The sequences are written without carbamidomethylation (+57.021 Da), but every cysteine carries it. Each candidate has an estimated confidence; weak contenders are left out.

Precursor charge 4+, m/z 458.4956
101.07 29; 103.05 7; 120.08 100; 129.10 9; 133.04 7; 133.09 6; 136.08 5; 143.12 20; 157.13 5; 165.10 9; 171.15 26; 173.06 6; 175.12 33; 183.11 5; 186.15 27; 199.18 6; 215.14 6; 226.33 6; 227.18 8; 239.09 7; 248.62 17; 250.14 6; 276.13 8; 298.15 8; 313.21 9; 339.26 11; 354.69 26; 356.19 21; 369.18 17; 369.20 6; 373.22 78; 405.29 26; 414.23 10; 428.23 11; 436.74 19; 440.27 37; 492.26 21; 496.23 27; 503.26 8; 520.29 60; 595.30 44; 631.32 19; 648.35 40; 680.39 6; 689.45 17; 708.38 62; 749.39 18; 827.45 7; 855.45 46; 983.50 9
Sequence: SRHDVLFQVTQFPTR
Assignment confidence: 0.99
Molecular formula: C82H127N25O23 | Calculated monoisotopic mass: 1829.9537 Da | Error: -0.2 ppm | Backbone bonds with an ion: 11 of 14 | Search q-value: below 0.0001 | Source protein: Chondroitin sulfate proteoglycan 4 (Cspg4, Q8VHY0) | Taxon: Mus musculus | Measured neutral mass: 1829.953 Da
Assigned peaks: y1 +R (175.12), y3 +PT (373.22), y4 +F (520.29), y5 +Q (648.35), y6 +T (749.39), y14^4+ (436.74), b4 (496.23), b4^2+ (248.62), b5 +V (595.30), b5^2+ (298.15), b6 +L (708.38), b6^2+ (354.69), b7 +F (855.45), b7^2+ (428.23), b8 +Q (983.50), b8^2+ (492.26), y3-17 (356.19), y4-17 (503.26), y5-17 (631.32), a6 (680.39), internal-FQ (276.13), immonium Q (101.07), immonium F (120.08)

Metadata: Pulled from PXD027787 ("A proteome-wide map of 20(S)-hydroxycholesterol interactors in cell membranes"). This sample is of Mus musculus origin. Experimental condition: strain: NIH3T3; material: cell lysate; extract: biotinylated 20(S)-hydroxycholesterol probe pulldown. Proteins were subjected to digestion with trypsin. Fragmentation: HCD.